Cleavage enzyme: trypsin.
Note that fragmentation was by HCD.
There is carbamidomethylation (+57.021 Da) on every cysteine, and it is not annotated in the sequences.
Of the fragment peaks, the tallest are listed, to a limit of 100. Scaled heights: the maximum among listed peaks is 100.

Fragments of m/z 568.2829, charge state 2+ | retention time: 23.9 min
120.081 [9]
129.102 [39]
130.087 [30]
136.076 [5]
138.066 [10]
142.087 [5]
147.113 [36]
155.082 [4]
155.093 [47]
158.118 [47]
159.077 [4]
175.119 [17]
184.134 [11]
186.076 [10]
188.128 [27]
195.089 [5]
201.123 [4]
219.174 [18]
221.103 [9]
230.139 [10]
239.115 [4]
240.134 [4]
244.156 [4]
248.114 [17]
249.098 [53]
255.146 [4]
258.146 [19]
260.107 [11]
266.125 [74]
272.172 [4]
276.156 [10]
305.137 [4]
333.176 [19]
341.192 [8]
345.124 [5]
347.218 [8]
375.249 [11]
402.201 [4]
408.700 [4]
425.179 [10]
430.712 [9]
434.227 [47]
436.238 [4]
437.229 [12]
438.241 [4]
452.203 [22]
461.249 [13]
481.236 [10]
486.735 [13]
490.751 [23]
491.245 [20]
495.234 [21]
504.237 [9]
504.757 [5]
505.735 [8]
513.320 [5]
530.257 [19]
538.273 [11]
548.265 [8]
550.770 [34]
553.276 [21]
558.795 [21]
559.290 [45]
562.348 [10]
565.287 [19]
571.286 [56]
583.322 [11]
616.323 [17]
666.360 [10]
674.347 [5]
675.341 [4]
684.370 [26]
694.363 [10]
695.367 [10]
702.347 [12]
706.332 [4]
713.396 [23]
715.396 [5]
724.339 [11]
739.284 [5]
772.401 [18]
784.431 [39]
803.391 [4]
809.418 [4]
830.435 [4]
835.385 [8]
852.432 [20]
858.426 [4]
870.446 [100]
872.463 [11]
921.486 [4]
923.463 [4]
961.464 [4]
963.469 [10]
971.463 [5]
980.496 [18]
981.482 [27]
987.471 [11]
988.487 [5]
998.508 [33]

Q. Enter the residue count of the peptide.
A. 9 amino acid residues.

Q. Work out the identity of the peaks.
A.
147.11,y1 +K
276.16,y2 +E
333.18,y3 +G
434.23,y4 +T
571.29,y5 +H
684.37,y6 +I
870.45,y7 +W
998.51,y8 +Q
266.13,b2 +HQ
452.20,b3 +W
565.29,b4 +I
702.35,b5 +H
803.39,b6 +T
402.20,b6^2
430.71,b7^2 +G
495.23,b8^2 +E
129.10,y1-18
130.09,y1-17
258.15,y2-18
553.28,y5-18
666.36,y6-18
852.43,y7-18
980.50,y8-18
981.48,y8-17
490.75,y8-18^2
491.25,y8-17^2
248.11,b2-18
249.10,b2-17
548.27,b4-17
159.08,int TG
221.10,int HT-18
239.12,int HT
425.18,int HTGE
437.23,int WIH

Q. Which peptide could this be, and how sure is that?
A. HQWIHTGEK
P(correct): 99%

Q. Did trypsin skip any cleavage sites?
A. No missed cleavages.

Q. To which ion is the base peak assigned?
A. At m/z 870.446 the ion is y7, which denotes the last 7 residues (WIHTGEK), charge 1+.

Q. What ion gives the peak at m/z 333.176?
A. Assignment for m/z 333.176: y3, i.e. the last 3 residues (GEK), charge 1+.

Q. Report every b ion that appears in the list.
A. b2, b3, b4, b5, b6, b7 and b8.